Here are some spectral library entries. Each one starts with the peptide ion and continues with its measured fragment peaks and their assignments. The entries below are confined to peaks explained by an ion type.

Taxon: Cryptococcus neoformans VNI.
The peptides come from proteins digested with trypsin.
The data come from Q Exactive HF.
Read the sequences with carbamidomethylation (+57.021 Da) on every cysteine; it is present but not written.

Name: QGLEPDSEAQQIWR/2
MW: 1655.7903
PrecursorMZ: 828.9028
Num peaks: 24
70.066 16 imm P
84.045 6 imm E-H2O
86.097 57 imm L/I
101.071 15 a1
102.055 44 imm E
175.119 31 y1
186.087 36 b2
271.176 11 a3
281.160 9 b3-H2O
282.144 32 b3-NH3
299.171 61 b3
361.198 46 y2
400.218 18 a4
410.203 44 b4-H2O
411.186 16 b4-NH3
428.213 100 b4
474.283 17 y3
602.339 17 y4
606.291 8 y10-H2O++
615.298 16 y10++
615.798 24 y10++ isotope
730.402 11 y5
801.433 8 y6
819.896 17 precursor-H2O++
Probability correct: 99%